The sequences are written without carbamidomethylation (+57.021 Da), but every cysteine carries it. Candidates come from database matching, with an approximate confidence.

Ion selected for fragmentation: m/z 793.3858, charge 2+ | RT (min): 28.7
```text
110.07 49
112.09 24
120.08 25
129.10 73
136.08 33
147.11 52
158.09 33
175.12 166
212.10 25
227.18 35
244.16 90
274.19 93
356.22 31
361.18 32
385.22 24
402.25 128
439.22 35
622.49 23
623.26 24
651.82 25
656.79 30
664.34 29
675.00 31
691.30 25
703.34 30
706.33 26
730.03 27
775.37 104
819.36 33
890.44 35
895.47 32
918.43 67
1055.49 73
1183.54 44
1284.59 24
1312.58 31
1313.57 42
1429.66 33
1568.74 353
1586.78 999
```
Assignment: REEFEQVHQEVR
Probability correct: 99%
Chemical formula: C67H104N22O23; Calculated monoisotopic mass: 1584.7645 Da; Cleavages seen: 8 of 11; From protein: Spectrin beta chain (A0A3Q0KNV9); Protein's organism: Schistosoma mansoni; Residues the ladder does not order: E2-E5
Peak assignments: y1 = 175.12, y2 = 274.19, y7 = 895.47, y11 = 1429.66, b5 = 691.30, b6 = 819.36, b7 = 918.43, b8 = 1055.49, b9 = 1183.54, b10 = 1312.58, b10^2+ = 656.79, b11^2+ = 706.33, y1-NH3 = 158.09, y3-H2O = 385.22, a10 = 1284.59, H immonium = 110.07, R-NH3 immonium = 112.09, F immonium = 120.08

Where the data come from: The sample was prepared from Schistosoma mansoni. Conditions of this sample: material: male posterior third (back end); time: adult, 45 days after mouse infection; sex: male. The digesting enzyme was trypsin.